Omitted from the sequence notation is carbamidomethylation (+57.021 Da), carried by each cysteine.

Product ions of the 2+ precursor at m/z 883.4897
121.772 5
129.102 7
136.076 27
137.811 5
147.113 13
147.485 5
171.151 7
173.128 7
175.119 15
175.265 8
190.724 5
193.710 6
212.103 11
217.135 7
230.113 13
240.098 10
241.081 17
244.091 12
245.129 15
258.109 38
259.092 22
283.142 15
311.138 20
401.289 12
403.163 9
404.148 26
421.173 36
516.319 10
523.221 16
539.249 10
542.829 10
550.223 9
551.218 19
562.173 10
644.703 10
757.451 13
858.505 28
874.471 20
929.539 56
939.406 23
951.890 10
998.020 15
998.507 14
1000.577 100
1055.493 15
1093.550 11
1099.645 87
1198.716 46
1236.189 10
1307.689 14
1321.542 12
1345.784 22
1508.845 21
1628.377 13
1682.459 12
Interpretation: QEYFVVAATLQDIIR
Estimated confidence: 0.90
Next best: none in contention
Modifications: none
Chemical formula: C81H128N20O24
Monoisotopic mass: 1764.9410 Da
Precursor error: +13.5 ppm
Order taken from the database: Q1-E2, L10-Q11
Fragment matches:
mz,ion
175.119,y1 +R
401.289,y3 +II
516.319,y4 +D
757.451,y6 +LQ
858.505,y7 +T
929.539,y8 +A
1000.577,y9 +A
1099.645,y10 +V
1198.716,y11 +V
1345.784,y12 +F
1508.845,y13 +Y
258.109,b2 +QE
421.173,b3 +Y
240.098,b2-18
241.081,b2-17
403.163,b3-18
404.148,b3-17
550.223,b4-18
551.218,b4-17
230.113,a2
874.471,prec-18^2+
244.091,internal QD
283.142,internal YF-28
311.138,internal YF
539.249,internal EYFV
136.076,imm. Y

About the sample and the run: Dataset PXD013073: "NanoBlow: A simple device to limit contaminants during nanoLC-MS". The material is from Mus musculus. Sample conditions: material: brain tryptic digest; dose: 100 ng peptide injected. Proteolysis was carried out with trypsin. Precursors were fragmented using HCD; instrument: Q Exactive.